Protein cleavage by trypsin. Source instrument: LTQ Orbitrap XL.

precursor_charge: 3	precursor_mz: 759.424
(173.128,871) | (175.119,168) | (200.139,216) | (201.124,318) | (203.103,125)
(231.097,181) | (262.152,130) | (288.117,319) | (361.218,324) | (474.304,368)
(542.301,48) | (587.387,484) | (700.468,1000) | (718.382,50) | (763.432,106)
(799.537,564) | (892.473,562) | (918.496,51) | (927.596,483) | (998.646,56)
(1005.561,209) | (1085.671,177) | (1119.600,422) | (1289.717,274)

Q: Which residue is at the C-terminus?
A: The residue is arginine (R).

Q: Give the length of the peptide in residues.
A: It contains 22 residues.

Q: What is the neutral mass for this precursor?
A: Computed: 2275.250 Da. Method: (m/z − 1.00728) × 3.

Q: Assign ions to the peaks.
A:
175.119  y(1)+
262.152  y(2)+
361.218  y(3)+
474.304  y(4)+
587.387  y(5)+
700.468  y(6)+
799.537  y(7)+
927.596  y(8)+
998.646  y(9)+
1085.671  y(10)+
201.124  b(2)+
918.496  b(9)+
173.128  a(2)+
200.139  int(KA)

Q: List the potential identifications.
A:
1. SIAGYKAQVSDASAQVLLLVSR, 0.99

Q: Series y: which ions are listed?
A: y1, y2, y3, y4, y5, y6, y7, y8, y9 and y10.

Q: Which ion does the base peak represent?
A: m/z 700.468 is assigned as y(6)+, that is, the last 6 residues (LLLVSR), charge 1+.

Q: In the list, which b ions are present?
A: b2 and b9.

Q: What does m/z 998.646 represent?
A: The ion y(9)+ gives the peak at m/z 998.646; it corresponds to the last 9 residues (AQVLLLVSR), charge 1+.